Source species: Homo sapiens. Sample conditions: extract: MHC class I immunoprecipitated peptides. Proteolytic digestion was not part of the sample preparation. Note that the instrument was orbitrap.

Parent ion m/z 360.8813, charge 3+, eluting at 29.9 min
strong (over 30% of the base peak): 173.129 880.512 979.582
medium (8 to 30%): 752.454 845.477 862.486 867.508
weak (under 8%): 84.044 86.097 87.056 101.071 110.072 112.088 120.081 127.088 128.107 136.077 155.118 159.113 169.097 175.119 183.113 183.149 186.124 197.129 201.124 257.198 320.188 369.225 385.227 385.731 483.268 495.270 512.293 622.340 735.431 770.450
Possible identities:
1. TVQLRNPPR - 99%
Modified residues: none; Calculated mass: 1079.6200 Da; Precursor mass error: +1.9 ppm; Explained intensity: 76%; Bonds covered: 7 of 8; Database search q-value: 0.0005; From protein: Serine/threonine-protein kinase 4 (STK4, Q13043); Location: 3-11; Organism: Homo sapiens; Measured neutral mass: 1079.622 Da; Residues the ladder does not order: none
Explained peaks:
* 175.119 = y1
* 369.225 = y3
* 483.268 = y4
* 320.188 = y5^2+
* 752.454 = y6
* 880.512 = y7
* 979.582 = y8
* 201.124 = b2
* 622.340 = y5-17
* 735.431 = y6-17
* 183.113 = b2-18
* 173.129 = a2
* 512.293 = int. QLRN
* 84.044 = Imm-Q-17
* 86.097 = Imm-L/I
* 87.056 = Imm-N
* 101.071 = Imm-Q
* 112.088 = Imm-R-17